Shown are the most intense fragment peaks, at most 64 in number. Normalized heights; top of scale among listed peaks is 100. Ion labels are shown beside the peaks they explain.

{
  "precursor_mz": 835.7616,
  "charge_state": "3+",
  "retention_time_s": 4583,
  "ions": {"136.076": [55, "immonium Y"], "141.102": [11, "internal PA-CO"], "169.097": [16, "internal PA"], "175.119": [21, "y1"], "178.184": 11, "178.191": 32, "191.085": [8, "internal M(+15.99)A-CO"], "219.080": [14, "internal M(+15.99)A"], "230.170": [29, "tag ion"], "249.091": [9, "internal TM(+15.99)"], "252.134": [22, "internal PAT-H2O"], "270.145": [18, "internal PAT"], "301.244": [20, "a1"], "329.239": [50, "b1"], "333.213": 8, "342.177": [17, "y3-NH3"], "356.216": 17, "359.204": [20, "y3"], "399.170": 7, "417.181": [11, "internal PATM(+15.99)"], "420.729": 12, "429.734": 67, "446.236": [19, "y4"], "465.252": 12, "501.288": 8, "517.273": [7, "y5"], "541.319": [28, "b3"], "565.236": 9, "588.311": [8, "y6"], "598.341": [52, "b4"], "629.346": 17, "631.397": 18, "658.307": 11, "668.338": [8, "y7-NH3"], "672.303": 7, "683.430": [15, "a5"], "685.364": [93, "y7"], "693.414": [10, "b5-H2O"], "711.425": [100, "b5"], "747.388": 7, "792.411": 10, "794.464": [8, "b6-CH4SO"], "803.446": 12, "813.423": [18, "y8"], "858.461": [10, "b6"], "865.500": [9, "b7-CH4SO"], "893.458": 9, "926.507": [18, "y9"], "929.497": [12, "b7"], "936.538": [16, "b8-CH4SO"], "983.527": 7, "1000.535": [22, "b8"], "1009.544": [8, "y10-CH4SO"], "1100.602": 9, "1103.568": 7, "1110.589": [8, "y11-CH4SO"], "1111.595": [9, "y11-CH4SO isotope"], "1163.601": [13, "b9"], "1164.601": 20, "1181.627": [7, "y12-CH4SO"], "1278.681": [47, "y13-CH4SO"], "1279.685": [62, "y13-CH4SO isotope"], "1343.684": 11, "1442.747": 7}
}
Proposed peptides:
- (+229.16)-VPDGIM(+15.99)AAYPATM(+15.99)LQPAASPSR (high, 99%)
Mass error: +0.9 ppm
Share of listed intensity explained: 73%
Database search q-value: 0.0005
Protein: Hormone-sensitive lipase (LIPE, Q05469)
Protein positions: 745-766

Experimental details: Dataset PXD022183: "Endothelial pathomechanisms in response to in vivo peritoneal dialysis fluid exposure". Taxon: Homo sapiens. The enzyme used for digestion was trypsin. Data were collected with HCD fragmentation on Q Exactive.